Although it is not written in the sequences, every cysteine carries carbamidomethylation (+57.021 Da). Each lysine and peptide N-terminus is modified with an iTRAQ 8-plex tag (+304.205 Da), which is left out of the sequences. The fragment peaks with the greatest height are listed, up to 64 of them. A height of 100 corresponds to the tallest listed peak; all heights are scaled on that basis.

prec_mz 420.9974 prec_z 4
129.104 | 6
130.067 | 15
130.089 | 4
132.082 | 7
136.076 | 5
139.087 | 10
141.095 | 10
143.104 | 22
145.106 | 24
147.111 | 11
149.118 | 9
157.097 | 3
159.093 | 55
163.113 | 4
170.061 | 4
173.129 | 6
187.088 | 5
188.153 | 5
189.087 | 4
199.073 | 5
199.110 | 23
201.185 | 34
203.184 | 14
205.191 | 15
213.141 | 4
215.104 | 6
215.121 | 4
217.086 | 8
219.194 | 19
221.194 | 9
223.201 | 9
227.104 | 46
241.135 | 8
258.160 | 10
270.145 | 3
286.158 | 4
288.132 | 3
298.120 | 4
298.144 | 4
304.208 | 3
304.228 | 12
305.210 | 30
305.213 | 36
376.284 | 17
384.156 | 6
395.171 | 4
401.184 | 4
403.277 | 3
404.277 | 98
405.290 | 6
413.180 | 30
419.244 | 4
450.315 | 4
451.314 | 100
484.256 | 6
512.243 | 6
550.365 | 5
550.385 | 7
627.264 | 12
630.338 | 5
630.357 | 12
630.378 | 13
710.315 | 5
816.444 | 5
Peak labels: 159.093: imm(W), 305.210: cleaved tag, 376.284: a(1), 395.171: internal-PEW-H2O, 404.277: b(1), 413.180: internal-PEW, 451.314: y(1), 512.243: internal-PEWV, 550.385: y(2), 630.357: y(8)-H2O++, 630.378: b(3), 816.444: b(4)
Possible sequences:
- VPEWVDTVK	confident, 99%
Formula: C64[13C]14H125N17[15N]2O21; Precursor error: -6.1 ppm; Matched intensity: 43%; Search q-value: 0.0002; Protein match: Small ribosomal subunit protein eS19 (JPT2, A0ABI7Z5V8); Residues: 193-201; Species: Felis catus; Precursor neutral mass: 1679.960 Da

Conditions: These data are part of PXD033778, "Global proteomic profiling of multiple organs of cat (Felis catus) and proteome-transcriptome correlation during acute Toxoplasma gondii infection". Sample source (organism): Felis catus. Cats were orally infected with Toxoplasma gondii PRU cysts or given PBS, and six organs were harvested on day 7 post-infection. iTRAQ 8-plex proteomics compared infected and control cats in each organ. The sample: time: 7 days post-infection. Proteolysis was carried out with trypsin. Measured on TripleTOF 5600.